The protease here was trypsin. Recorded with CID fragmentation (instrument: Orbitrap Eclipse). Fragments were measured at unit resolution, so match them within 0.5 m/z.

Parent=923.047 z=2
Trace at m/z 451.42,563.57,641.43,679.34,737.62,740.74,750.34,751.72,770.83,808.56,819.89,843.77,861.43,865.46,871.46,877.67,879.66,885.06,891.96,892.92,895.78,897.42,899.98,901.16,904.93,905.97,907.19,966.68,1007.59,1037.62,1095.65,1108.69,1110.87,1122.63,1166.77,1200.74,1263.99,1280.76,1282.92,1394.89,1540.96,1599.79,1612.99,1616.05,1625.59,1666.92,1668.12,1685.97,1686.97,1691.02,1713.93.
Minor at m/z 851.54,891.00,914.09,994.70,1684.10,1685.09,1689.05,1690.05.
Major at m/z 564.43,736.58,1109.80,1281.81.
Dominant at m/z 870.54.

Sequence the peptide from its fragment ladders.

The neutral mass is 1844.079 Da for the 2+ precursor at m/z 923.047.

Start at 19.018 (water plus a proton) and follow the y series from the C-terminus:
y1 451.42: +432.40 = K(+304.21)
y2 564.43: +113.01 = L/I
y4 736.58: +172.15 = a gap that could be A + T, or D + G
y5 851.54: +114.96 = D
y? 1037.62: +186.08 = a gap that could be W, or A + D, or E + G, or S + V
y? 1108.69: +71.07 = A
Delta (MH+ - last y): 736.40 = K(+304.21) with the terminal +304.21

With a proton (1.007) as the starting point, the b ladder from the N-terminus reads:
b1 737.62: +736.61 = K(+304.21) with the terminal +304.21
b2 808.56: +70.94 = A
b3 879.66: +71.10 = A
b4 994.70: +115.04 = D
b5 1109.80: +115.10 = D
b6 1166.77: +56.97 = G
b7 1281.81: +115.04 = D
b8 1394.89: +113.08 = L/I
Delta mass, final b ion to full peptide (MH+ minus water): 432.19 = K(+304.21)

Match = (tmtpro)-K(tmtpro)AADDGDLK(tmtpro), mass (calc.) = 1844.083 Da. Caveat: nothing in these steps tells L from I.

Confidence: 99%
Peak assignments: {"b7": 1281.81, "b5": 1109.80, "y2": 564.43, "y4": 736.58, "parent-H2O²⁺": 914.09, "b4": 994.70, "y5": 851.54, "b8": 1394.89, "b1": 737.62, "y8": 1108.69, "b3": 879.66, "y1": 451.42, "b2": 808.56, "b7²⁺": 641.43, "y7": 1037.62, "b7 iso1": 1282.92, "b6": 1166.77, "b5 iso1": 1110.87}